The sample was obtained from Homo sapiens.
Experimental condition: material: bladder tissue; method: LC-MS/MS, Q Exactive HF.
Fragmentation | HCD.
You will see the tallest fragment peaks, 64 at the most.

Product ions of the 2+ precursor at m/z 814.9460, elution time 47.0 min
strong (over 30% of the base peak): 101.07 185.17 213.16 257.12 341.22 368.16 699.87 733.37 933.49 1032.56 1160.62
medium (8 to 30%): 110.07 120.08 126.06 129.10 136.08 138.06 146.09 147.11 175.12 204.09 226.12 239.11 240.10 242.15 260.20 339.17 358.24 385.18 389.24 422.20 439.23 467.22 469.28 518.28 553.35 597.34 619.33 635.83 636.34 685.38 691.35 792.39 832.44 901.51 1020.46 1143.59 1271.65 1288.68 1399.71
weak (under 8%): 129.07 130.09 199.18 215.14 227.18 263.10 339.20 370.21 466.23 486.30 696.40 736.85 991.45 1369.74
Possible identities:
* VLQQQVTVNTEELK 99%
Elemental formula: C70H121N19O25 | Mass error: -0.4 ppm | Share of listed intensity explained: 67% | Bond coverage: 12 of 13 | From protein: Keratin, type I cytoskeletal 20 (KRT20, P35900) | Organism: Homo sapiens | Observed mass: 1627.877 Da
Identified fragments: y_8 = 933.49 | y_9 = 1032.56 | a_2 = 185.17 | immonium Q = 101.07 | y_6 = 733.37 | y_10 = 1160.62 | y_12-18(2+) = 699.87 | QQ internal = 257.12 | b_2 = 213.16 | b_3 = 341.22 | y_11 = 1288.68 | y_7 = 832.44 | y_11-17 = 1271.65 | y_1-18 = 129.10 | y_2 = 260.20 | b_5 = 597.34 | LQ internal = 242.15 | y_10-17 = 1143.59 | y_1 = 147.11 | y_5 = 619.33 | b_4 = 469.28 | y_12-17 = 1399.71 | y_3 = 389.24 | y_11-18(2+)+i = 636.34 | y_4 = 518.28 | y_11-18(2+) = 635.83 | QQQ internal = 385.18 | LQQ internal = 370.21 | b_6 = 696.40 | y_1-17 = 130.09